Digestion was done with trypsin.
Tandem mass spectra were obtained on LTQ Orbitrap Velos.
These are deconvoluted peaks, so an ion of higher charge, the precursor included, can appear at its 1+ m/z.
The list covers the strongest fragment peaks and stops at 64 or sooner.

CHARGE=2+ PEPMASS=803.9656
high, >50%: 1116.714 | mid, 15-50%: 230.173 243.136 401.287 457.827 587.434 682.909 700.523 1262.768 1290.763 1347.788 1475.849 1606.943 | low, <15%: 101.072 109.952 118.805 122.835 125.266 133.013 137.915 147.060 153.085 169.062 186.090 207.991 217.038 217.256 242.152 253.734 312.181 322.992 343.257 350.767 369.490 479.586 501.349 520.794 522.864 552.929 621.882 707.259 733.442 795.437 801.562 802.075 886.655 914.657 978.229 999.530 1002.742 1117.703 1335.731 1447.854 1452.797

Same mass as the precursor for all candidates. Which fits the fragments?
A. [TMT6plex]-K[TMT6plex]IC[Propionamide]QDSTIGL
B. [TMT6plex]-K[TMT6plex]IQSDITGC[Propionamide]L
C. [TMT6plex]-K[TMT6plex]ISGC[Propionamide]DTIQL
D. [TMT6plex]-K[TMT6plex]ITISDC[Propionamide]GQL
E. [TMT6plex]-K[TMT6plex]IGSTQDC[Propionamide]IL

Candidate D. The b and y ion matches total 3 for A, 3 for B, 4 for C, 9 for D and 3 for E.

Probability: 99%
Fragment annotation: 1116.71 (b6), 1262.77 (a7), 1290.76 (b7), 230.17 (intact tag), 1347.79 (b8), 1475.85 (b9), 1606.94 (precursor), 587.43 (b1), 243.14 (y2-NH3), 700.52 (b2), 1447.85 (a9), 242.15 (y2-H2O), 914.66 (b4), 886.66 (a4), 101.07 (immonium Q), 501.35 (b5++), 801.56 (b3)